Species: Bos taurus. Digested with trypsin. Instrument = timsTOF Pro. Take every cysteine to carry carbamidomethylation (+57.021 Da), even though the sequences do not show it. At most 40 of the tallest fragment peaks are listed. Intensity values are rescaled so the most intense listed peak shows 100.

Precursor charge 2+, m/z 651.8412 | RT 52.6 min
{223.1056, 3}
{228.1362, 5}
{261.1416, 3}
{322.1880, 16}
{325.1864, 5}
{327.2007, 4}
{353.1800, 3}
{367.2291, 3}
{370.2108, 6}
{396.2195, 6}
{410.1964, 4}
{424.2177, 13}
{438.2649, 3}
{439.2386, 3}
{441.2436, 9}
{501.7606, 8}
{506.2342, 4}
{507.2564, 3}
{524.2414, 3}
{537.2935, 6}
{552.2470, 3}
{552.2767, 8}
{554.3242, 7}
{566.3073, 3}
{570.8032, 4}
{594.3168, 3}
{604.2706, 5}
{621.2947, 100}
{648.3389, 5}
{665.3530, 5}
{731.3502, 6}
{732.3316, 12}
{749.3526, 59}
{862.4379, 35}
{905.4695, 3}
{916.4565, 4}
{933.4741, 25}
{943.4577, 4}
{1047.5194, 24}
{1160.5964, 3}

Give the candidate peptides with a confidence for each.
AALNALQPSDFR 99%

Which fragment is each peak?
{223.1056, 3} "unknown"
{228.1362, 5} "unknown"
{261.1416, 3} "unknown"
{322.1880, 16} "y2"
{325.1864, 5} "unknown"
{327.2007, 4} "unknown"
{353.1800, 3} "b4-NH3"
{367.2291, 3} "unknown"
{370.2108, 6} "b4"
{396.2195, 6} "unknown"
{410.1964, 4} "unknown"
{424.2177, 13} "b5-NH3"
{438.2649, 3} "unknown"
{439.2386, 3} "unknown"
{441.2436, 9} "b5"
{501.7606, 8} "unknown"
{506.2342, 4} "y4-H2O"
{507.2564, 3} "unknown"
{524.2414, 3} "y4"
{537.2935, 6} "b6-NH3"
{552.2470, 3} "unknown"
{552.2767, 8} "unknown"
{554.3242, 7} "b6"
{566.3073, 3} "unknown"
{570.8032, 4} "unknown"
{594.3168, 3} "unknown"
{604.2706, 5} "y5-NH3"
{621.2947, 100} "y5"
{648.3389, 5} "unknown"
{665.3530, 5} "b7-NH3"
{731.3502, 6} "y6-H2O"
{732.3316, 12} "y6-NH3"
{749.3526, 59} "y6"
{862.4379, 35} "y7"
{905.4695, 3} "unknown"
{916.4565, 4} "y8-NH3"
{933.4741, 25} "y8"
{943.4577, 4} "unknown"
{1047.5194, 24} "y9"
{1160.5964, 3} "y10"

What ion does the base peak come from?
The signal at m/z 621.2947 corresponds to y5, namely the last 5 residues (PSDFR), charge 1+.